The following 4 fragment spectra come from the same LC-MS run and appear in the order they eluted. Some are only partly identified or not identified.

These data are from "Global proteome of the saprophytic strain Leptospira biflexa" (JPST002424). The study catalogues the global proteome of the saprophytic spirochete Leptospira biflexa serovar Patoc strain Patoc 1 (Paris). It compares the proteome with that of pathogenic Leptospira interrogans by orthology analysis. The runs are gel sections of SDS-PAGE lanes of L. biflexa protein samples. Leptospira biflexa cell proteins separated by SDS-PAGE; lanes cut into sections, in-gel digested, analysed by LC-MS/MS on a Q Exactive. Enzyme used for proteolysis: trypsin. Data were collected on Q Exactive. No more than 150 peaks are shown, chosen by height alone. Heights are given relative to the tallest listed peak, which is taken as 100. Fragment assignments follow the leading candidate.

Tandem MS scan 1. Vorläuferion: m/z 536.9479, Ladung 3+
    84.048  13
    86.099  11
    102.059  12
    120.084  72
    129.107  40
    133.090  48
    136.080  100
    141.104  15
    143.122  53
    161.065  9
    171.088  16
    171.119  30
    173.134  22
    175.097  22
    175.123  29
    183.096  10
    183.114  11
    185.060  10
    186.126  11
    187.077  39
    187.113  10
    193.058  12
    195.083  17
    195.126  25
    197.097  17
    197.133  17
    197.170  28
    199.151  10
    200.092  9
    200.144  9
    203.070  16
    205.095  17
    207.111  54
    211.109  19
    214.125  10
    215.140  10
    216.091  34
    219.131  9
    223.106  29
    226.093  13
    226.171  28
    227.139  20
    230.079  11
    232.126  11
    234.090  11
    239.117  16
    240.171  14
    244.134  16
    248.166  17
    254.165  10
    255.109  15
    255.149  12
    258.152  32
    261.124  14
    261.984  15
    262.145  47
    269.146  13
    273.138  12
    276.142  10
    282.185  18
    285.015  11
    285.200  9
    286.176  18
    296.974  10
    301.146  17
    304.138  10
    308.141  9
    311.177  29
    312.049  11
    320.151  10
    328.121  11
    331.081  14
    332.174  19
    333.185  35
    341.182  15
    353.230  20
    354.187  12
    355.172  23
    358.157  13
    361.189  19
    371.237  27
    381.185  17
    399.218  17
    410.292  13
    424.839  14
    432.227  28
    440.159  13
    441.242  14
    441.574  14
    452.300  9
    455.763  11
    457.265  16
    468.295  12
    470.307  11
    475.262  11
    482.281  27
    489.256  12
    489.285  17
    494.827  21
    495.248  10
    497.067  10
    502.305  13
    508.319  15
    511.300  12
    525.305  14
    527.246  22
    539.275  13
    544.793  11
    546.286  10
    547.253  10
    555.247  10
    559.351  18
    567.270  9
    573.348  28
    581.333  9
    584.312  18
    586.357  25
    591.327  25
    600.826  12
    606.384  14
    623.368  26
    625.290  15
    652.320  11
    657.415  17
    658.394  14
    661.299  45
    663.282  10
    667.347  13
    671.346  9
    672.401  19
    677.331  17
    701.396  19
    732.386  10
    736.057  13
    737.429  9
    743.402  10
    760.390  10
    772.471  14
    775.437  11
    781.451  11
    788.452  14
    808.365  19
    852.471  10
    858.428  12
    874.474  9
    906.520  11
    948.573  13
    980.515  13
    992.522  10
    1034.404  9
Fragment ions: y1 175.123 | y3 432.227 | y4 547.253 | y5 661.299 | y6 808.365 | b2 171.119 | b4 371.237 | b5 470.307 | y13-H2O++ 760.390 | b4-H2O 353.230 | b5-H2O 452.300 | a2 143.122 | immonium E-H2O 84.048 | immonium E 102.059 | immonium F 120.084 | immonium Y 136.080
Ranking:
1. AVVTVPAYFNDEQR	90%
Formula: C72H109N19O23
Error: +17.1 ppm
Cleavages seen: 8 of 13

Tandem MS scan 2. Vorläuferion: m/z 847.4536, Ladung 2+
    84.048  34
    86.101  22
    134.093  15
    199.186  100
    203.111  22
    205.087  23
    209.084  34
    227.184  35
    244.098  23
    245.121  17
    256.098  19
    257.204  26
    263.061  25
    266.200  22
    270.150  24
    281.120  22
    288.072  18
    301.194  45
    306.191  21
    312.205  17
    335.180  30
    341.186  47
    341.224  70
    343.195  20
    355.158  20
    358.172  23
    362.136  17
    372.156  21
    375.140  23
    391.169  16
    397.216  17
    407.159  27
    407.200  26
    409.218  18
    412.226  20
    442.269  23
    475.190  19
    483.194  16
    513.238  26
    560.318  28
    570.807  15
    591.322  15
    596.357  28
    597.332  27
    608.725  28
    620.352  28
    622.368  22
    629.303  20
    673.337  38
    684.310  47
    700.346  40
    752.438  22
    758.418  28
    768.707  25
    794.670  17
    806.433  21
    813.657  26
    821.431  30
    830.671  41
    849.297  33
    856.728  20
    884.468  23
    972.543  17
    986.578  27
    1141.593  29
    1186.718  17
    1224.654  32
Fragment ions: y3 409.218 | y5 629.303 | y6 700.346 | y8 884.468 | y12 1224.654 | b2 227.184 | b3 341.224 | y2-NH3 245.121 | a2 199.186 | immonium E-H2O 84.048 | immonium L/I 86.101
Ranking:
1. IINEPTAAALAYGFDK	90%
Formula: C78H120N18O24
Error: +12.0 ppm
Cleavages seen: 7 of 15

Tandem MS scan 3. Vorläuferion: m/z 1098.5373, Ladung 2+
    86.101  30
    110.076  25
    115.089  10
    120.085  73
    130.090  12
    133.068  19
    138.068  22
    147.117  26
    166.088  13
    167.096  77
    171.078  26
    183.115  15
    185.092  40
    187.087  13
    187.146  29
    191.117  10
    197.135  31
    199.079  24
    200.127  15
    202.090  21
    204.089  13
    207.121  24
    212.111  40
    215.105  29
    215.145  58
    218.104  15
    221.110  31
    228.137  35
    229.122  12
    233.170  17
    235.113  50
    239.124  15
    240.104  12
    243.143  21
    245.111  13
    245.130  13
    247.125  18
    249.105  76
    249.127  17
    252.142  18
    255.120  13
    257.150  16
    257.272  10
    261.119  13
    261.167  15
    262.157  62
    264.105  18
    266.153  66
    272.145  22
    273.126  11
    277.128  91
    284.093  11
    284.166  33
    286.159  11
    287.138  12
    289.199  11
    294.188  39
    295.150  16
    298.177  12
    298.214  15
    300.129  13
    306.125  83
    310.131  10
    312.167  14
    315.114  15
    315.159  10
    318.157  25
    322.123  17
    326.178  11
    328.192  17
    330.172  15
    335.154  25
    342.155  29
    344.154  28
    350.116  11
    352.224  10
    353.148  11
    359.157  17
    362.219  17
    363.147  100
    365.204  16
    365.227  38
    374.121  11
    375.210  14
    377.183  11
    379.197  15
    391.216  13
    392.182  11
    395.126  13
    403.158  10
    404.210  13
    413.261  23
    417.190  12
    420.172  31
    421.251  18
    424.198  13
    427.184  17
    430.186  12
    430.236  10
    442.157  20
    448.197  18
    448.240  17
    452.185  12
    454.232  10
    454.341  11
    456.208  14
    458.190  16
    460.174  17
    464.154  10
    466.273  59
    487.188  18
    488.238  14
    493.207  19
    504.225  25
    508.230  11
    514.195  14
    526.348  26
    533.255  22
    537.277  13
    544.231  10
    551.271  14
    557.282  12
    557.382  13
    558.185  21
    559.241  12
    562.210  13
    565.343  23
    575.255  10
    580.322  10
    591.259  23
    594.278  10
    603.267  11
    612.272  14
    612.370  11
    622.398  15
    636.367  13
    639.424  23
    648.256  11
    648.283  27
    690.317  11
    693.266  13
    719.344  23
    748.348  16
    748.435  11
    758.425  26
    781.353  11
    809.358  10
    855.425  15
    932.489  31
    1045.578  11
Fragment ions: y1 147.117 | y2 294.188 | y3 365.227 | y4 466.273 | y5 565.343 | b2 215.145 | y1-NH3 130.090 | b2-H2O 197.135 | b3-H2O 284.166 | a2 187.146 | immonium L/I 86.101 | immonium F 120.085
Ranking:
1. LTSFFEIFDSEDEAVTAFK	90%
Formula: C102H146N20O34
Error: +13.2 ppm
Cleavages seen: 6 of 18

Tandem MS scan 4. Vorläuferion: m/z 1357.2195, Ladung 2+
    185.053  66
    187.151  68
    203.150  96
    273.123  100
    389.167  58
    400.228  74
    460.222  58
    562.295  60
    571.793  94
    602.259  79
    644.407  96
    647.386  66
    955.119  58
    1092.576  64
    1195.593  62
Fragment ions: y10 1092.576 | b5 562.295
Ranking:
1. IAVYDLGGGTFDVSILELGDGVFEVK	60%